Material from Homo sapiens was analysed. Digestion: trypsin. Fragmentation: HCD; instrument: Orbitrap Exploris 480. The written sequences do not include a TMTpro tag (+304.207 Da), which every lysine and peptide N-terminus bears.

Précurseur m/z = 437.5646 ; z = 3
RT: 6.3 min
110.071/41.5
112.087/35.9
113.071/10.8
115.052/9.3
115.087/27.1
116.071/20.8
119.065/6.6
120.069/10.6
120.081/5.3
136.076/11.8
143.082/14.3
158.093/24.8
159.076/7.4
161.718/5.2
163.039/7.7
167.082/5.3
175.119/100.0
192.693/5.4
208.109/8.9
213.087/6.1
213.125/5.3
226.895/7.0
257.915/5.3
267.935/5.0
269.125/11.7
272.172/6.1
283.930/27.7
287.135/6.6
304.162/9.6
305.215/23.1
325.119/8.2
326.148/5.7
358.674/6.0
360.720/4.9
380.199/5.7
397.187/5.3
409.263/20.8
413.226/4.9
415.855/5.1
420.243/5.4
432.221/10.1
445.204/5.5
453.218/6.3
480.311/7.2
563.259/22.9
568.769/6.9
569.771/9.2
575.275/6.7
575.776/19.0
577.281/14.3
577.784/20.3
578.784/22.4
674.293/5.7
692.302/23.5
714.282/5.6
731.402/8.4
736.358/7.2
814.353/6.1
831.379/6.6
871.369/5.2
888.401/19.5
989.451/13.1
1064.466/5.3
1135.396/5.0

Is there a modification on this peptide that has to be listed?
No, none to report.

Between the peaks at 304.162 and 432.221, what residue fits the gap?
Peak-to-peak difference 128.059; matches glutamine (Q), residue mass 128.059.

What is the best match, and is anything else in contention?
TGREMQER
Match confidence: 99%

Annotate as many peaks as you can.
175.119 (y1); 304.162 (y2); 432.221 (y3); 563.259 (y4); 692.302 (y5); 453.218 (y7^2); 158.093 (y1-17); 287.135 (y2-17); 674.293 (y5-18); 831.379 (y6-17); 888.401 (y7-17); 731.402 (b4-17); 112.087 (R-17 immonium); 305.215 (cleaved tag)